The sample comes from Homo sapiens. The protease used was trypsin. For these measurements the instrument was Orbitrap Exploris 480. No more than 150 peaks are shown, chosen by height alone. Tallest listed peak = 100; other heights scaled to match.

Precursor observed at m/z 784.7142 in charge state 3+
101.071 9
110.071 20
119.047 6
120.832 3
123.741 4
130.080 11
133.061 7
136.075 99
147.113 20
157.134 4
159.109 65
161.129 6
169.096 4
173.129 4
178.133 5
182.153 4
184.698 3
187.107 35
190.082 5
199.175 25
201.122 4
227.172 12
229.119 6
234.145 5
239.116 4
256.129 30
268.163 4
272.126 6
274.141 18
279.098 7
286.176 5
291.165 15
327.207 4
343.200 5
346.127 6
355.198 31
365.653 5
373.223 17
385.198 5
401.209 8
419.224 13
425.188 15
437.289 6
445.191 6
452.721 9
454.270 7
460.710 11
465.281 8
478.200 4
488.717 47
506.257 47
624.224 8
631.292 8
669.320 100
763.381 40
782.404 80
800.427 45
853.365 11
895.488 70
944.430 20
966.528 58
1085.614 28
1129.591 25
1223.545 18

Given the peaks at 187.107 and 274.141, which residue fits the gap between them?
Gap of 87.034 observed, consistent with residue mass 87.032 for serine (S).

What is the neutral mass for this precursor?
Computed: 2351.121 Da. Method: (m/z − 1.00728) × 3.

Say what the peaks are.
147.113 is y1 +K; 234.145 is y2 +S; 291.165 is y3 +G; 419.224 is y4 +Q; 506.257 is y5 +S; 669.320 is y6 +Y; 782.404 is y7 +L; 895.488 is y8 +L; 966.528 is y9 +A; 1129.591 is y10 +Y; 187.107 is b2 +SV; 274.141 is b3 +S; 1223.545 is b11; 169.096 is b2-18; 256.129 is b3-18; 355.198 is b4-18; 454.270 is b5-18; 201.122 is int. VE-28; 229.119 is int. VE; 268.163 is int. VSV-18; 279.098 is int. DY; 286.176 is int. VSV; 346.127 is int. ETD; 445.191 is int. VETD; 101.071 is immonium Q; 136.075 is immonium Y

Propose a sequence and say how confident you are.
{"SVSVVETDYDQYALLYSQGSK": "99%"}

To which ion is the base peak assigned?
The ion observed at m/z 669.320 is y6. It represents the last 6 residues (YSQGSK), charge 1+.

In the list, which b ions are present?
b2, b3 and b11.